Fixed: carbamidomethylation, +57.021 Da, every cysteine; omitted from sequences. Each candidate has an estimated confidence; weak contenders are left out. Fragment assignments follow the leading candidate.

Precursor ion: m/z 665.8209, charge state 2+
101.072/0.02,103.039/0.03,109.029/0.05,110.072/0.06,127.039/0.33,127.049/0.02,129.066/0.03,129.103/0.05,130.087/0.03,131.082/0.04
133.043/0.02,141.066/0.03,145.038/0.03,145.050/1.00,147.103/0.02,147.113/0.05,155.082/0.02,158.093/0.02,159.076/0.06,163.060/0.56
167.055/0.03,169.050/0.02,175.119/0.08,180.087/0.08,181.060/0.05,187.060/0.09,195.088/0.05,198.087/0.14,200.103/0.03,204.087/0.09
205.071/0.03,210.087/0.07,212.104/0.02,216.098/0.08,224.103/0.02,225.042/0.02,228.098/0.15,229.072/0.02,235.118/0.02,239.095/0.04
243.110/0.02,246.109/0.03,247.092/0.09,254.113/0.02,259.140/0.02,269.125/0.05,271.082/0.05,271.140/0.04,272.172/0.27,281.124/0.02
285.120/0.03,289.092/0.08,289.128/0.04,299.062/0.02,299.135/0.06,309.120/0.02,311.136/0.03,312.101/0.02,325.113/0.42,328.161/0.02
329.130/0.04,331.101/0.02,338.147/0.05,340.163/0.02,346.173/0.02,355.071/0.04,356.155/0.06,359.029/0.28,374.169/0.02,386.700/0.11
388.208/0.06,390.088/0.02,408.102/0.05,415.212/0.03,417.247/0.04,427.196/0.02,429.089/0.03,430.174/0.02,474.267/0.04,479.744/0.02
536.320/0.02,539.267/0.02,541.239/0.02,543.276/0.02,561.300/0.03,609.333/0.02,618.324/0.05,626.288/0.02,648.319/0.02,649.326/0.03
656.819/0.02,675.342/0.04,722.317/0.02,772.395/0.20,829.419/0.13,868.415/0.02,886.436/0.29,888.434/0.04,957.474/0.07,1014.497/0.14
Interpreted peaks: [(129.103, "y1-18"), (130.087, "y1-17"), (131.082, "a2"), (141.066, "b2-18"), (147.113, "y1"), (159.076, "b2"), (198.087, "internal-SAG-18"), (200.103, "internal-AGA"), (212.104, "internal-GGP"), (216.098, "internal-SAG"), (228.098, "b3-18"), (243.110, "internal-GAGG"), (246.109, "b3"), (269.125, "internal-GGPG"), (271.140, "internal-GGGV"), (299.135, "b4-18"), (346.173, "a5"), (356.155, "b5-18"), (374.169, "b5"), (386.700, "y10^2+"), (415.212, "y11^2+"), (417.247, "y5"), (427.196, "b6-18"), (474.267, "y6"), (541.239, "b8-18"), (543.276, "y15^2+"), (561.300, "y7"), (618.324, "y8"), (656.819, "precursor-18^2+"), (675.342, "y9"), (772.395, "y10"), (829.419, "y11"), (886.436, "y12"), (957.474, "y13"), (1014.497, "y14")]
Candidate: ASSAGAGGPGGSGGGGVK
P(correct): 99%
Mass error: -0.0 ppm; Share of listed intensity explained: 31%; Cleavages seen: 13 of 17; Source protein: Cyclic nucleotide-binding domain-containing protein (CHLRE_01g069837v5, A0A2K3E8I9); Order not shown by the fragments: A1-S2, G14-V17

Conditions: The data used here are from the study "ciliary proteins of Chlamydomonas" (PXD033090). Species sampled: Chlamydomonas reinhardtii. Protein digestion was performed with trypsin. Peptides were fragmented with HCD and the spectra were recorded on Q Exactive HF.